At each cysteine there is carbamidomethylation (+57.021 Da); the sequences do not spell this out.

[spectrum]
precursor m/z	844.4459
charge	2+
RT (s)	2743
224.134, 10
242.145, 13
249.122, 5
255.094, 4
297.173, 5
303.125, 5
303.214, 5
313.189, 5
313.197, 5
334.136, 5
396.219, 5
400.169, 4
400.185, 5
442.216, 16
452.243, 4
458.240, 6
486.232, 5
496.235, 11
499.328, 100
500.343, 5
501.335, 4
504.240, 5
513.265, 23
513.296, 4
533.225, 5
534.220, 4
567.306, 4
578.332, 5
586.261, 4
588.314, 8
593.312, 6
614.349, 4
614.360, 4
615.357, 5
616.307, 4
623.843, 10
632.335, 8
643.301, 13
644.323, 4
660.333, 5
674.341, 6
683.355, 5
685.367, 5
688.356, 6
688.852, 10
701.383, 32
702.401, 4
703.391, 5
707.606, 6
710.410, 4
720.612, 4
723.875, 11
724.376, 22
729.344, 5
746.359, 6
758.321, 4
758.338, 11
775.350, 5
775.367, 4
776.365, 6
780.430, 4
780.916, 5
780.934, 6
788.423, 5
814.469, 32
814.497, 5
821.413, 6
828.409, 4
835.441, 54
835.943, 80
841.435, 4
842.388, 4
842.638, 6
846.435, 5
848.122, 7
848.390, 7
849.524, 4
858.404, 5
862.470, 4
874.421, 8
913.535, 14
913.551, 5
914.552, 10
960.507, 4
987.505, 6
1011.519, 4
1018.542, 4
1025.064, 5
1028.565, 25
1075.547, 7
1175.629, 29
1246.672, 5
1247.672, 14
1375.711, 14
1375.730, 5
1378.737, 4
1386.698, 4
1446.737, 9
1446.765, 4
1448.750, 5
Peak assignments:
242.145 → b2+
303.214 → y2+
313.189 → b3+
334.136 → internal AFD
496.235 → b5-NH3+
499.328 → y4+
513.265 → b5+
588.314 → y10++
614.360 → y5+
623.843 → y11++
632.335 → a6+
643.301 → b6-NH3+
660.333 → b6+
688.356 → y12++
688.852 → y12++ M+1
701.383 → y6+
723.875 → y13++
758.338 → b7-NH3+
775.367 → b7+
780.430 → y14++
780.934 → y14++ M+1
814.469 → y7+
835.441 → precursor-H2O++
835.943 → precursor-NH3++
846.435 → a8+
874.421 → b8+
913.551 → y8+
987.505 → b9+
1028.565 → y9+
1175.629 → y10+
1246.672 → y11+
1375.730 → y12+
1446.765 → y13+
Putative peptide: QIAEAFDVLSDPVKR, probability 99%
Modifications: none
Formula: C75H122N20O24
Monoisotopic mass: 1686.8941 Da
Mass error: -10.0 ppm
Bonds covered: 12 of 14
Stretches of unproven order: P12-V13, K14-R15

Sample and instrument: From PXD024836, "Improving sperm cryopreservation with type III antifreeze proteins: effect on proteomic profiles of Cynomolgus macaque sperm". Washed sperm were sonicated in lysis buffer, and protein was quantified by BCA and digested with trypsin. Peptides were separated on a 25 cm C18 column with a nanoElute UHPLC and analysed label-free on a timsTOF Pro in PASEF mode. Sample conditions: organism: Macaca fascicularis; material: sperm. Digestion protease: trypsin. For these measurements the instrument was timsTOF Pro.